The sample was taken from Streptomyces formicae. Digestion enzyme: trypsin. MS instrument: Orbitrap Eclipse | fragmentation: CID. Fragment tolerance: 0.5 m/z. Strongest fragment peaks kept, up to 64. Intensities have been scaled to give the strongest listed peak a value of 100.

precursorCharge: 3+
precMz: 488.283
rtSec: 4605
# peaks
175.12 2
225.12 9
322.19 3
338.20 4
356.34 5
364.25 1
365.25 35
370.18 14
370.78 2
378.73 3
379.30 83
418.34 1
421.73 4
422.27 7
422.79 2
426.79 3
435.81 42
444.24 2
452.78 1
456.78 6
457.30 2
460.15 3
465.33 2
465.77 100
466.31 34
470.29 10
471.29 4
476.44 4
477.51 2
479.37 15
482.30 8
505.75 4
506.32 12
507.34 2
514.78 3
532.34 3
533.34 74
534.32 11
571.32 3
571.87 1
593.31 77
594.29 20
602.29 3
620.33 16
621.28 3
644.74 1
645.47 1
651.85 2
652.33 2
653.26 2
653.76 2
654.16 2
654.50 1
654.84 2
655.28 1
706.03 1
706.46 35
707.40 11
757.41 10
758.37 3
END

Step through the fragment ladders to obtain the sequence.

The precursor appears at m/z 488.283 with charge 3+; its neutral mass is 1461.827 Da.

y ladder, starting at 19.018 for water plus a proton, read from the C-terminus:
y1 175.12: +156.10 = R
y2 322.19: +147.07 = F
y4 506.32: +184.13 = possibly A + L/I, or P + S
y5 593.31: +86.99 = S
y6 706.46: +113.15 = L/I
MH+ exceeds the last y ion by 756.37, corresponding to residues left unassigned

Beginning at a proton (1.007), read the b ions from the N-terminus:
b2 533.34: +532.33 = possibly D + L/I, or E + V, or M + P, or N + N, after taking off the terminal +304.21
b3 620.33: +86.99 = S
b4 757.41: +137.08 = H

These singly charged ions give only part of the sequence: (532.33 Da)SHLS(184.13 Da)FR. Read L as L or I.

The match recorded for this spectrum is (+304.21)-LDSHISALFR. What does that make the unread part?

Gap 532.33 -> (+304.21)-LD (532.318)
Gap 184.13 -> AL (184.121)
Calculated mass 1461.826 Da; observed 1461.827 Da.

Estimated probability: 99%
Identified fragments:
ion	m/z
y1	175.12
y2	322.19
b4-H2O++	370.18
b4++	379.30
y7++	422.27
b5-H2O++	426.79
b5++	435.81
y8++	465.77
b6-H2O++	470.29
b6++	479.37
p-H2O+++	482.30
y4	506.32
y4 isotope	507.34
b2	533.34
b2 isotope	534.32
b8++	571.32
y5	593.31
y5 isotope	594.29
b3-H2O	602.29
b3	620.33
b3 isotope	621.28
y6	706.46
y6 isotope	707.40
b4	757.41
b4 isotope	758.37